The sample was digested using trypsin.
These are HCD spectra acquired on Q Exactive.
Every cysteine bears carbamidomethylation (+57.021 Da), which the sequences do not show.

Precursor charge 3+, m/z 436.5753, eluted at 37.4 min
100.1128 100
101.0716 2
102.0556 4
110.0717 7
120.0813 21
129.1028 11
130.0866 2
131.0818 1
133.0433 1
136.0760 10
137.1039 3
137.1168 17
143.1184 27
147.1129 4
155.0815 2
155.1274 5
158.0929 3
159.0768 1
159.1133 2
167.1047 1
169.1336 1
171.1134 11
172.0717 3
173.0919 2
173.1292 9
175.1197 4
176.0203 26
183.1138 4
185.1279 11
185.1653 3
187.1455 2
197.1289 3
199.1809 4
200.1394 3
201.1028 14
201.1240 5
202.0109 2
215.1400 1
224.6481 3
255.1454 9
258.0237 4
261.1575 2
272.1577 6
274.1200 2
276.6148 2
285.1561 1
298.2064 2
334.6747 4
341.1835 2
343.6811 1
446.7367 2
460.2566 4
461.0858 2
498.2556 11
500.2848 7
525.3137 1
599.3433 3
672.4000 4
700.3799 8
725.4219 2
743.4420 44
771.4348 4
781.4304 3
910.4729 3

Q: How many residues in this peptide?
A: Length: 11 residues.

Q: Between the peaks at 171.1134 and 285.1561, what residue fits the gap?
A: The peaks are 114.0427 apart, matching asparagine (N) with residue mass 114.0429.

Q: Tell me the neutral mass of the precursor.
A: 1306.704 Da. Working: subtract the proton mass 1.00728 from the m/z, then multiply by 3.

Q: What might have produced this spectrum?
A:
#1 LGNIEFK[Label:13C(6)15N(2)]PESR[Label:13C(6)15N(4)] (99%)

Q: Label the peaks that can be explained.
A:
y1 +R[Label:13C(6)15N(4)] 185.1279
y2 +S 272.1577
y3(2+) +E 201.1028
y4 +P 498.2556
y6 +FK[Label:13C(6)15N(2)] 781.4304
y7 +E 910.4729
b2 +LG 171.1134
b3 +N 285.1561
y7-H2O(2+) 446.7367
a2 143.1184
imm. E 102.0556
imm. F 120.0813

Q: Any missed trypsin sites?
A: Missed sites: 0.

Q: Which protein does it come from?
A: Unconventional myosin-Ib (MYO1B, O43795, Homo sapiens), residues 281 to 291.